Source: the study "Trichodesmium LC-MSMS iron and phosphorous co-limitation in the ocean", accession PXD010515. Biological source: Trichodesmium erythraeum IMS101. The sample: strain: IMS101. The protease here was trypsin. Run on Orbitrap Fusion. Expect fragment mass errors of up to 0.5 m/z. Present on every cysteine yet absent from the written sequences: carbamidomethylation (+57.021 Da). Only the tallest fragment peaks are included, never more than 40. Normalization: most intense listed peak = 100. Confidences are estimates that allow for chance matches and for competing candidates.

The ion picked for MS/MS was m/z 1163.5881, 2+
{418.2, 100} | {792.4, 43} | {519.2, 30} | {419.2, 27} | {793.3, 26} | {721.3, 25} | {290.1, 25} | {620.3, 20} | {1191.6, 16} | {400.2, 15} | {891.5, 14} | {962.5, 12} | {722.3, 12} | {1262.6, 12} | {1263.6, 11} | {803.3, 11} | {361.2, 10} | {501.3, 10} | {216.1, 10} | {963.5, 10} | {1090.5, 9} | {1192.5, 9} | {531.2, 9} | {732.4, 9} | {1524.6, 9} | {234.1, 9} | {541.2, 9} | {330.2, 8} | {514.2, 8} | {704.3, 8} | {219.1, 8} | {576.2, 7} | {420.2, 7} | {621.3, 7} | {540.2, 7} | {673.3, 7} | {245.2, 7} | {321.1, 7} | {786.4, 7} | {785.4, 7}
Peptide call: AAFASQNLNFATQAVATTTPSSK (prob. 0.99)
Chemical formula: C101H160N28O35
Ion assignments:
| m/z | ion |
|---|---|
| 234.1 | y2 |
| 321.1 | y3 |
| 418.2 | y4 |
| 519.2 | y5 |
| 620.3 | y6 |
| 721.3 | y7 |
| 792.4 | y8 |
| 891.5 | y9 |
| 962.5 | y10 |
| 1090.5 | y11 |
| 1191.6 | y12 |
| 1262.6 | y13 |
| 290.1 | b3 |
| 361.2 | b4 |
| 576.2 | b6 |
| 803.3 | b8 |
| 216.1 | y2-H2O |
| 400.2 | y4-H2O |
| 501.3 | y5-H2O |
| 704.3 | y7-NH3 |
| 673.3 | b7-NH3 |
| 785.4 | b8-H2O |
| 786.4 | b8-NH3 |
| 419.2 | y4 iso1 |
| 621.3 | y6 iso1 |
| 722.3 | y7 iso1 |
| 793.3 | y8 iso1 |
| 963.5 | y10 iso1 |
| 1192.5 | y12 iso1 |
| 1263.6 | y13 iso1 |